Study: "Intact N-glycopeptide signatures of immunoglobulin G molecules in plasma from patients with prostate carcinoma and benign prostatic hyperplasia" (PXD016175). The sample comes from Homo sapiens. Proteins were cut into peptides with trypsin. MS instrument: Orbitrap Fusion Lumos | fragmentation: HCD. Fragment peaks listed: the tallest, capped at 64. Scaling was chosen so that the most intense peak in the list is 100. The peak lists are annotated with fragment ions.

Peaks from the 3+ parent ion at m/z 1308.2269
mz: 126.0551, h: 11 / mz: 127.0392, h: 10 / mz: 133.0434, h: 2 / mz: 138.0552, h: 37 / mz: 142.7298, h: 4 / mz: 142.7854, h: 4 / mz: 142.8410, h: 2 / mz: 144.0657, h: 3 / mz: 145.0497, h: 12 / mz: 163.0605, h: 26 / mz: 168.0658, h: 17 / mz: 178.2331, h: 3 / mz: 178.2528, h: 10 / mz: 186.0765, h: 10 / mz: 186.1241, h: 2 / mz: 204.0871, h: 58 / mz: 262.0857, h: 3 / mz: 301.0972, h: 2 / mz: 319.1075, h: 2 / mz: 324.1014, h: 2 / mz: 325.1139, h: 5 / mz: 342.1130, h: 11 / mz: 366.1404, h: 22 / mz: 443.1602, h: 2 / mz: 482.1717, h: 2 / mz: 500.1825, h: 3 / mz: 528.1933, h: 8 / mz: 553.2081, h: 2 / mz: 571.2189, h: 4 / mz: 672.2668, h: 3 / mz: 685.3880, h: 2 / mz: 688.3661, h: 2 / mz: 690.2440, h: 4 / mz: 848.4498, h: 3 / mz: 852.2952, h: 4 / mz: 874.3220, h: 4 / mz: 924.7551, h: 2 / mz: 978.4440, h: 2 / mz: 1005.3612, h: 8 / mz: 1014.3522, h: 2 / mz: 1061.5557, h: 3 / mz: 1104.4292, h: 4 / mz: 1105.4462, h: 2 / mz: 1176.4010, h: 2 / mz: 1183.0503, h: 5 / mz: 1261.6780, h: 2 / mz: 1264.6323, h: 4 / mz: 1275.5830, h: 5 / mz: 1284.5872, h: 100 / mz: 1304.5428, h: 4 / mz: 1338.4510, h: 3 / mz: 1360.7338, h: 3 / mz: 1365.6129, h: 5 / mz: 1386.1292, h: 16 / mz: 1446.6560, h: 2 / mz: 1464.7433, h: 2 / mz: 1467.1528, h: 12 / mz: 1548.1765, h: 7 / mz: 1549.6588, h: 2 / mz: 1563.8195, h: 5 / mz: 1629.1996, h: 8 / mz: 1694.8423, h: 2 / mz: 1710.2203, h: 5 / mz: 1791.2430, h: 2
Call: not identified
Observed mass: 3921.659 Da